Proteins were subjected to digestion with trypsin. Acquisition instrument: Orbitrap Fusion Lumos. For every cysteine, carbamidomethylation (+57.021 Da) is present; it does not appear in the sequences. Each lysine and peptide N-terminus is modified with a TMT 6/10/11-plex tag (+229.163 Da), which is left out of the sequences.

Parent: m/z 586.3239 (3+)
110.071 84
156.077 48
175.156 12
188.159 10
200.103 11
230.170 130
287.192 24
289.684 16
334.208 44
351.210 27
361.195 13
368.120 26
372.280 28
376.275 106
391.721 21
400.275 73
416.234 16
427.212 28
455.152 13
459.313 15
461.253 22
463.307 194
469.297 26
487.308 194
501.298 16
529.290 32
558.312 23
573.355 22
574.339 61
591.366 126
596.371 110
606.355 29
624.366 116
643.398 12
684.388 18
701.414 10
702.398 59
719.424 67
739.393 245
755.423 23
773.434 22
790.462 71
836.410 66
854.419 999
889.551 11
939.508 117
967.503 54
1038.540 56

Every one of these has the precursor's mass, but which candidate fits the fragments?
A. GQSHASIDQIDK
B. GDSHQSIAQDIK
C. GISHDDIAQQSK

Chosen: C (GISHDDIAQQSK). Number of matched b and y ions: 2 for A, 2 for B and 13 for C.

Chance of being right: 99%
Annotated peaks:
b6+	854.419
b5+	739.393
y2+	463.307
b3+	487.308
cleaved tag	230.170
y3+	591.366
a7+	939.508
b4+	624.366
a4+	596.371
y1+	376.275
immonium H	110.071
b2+	400.275
y5+	790.462
y4+	719.424
b6-H2O+	836.410
y3-NH3+	574.339
y4-NH3+	702.398
b8+	1038.540
b7+	967.503
b4-H2O+	606.355
a2+	372.280
y4-H2O++	351.210
b3-H2O+	469.297
int. HDD	368.120
b1+	287.192
y5-NH3+	773.434
y3-H2O+	573.355
a3+	459.313
b5-H2O++	361.195
int. SHDD	455.152
int. AQ	200.103
y4-H2O+	701.414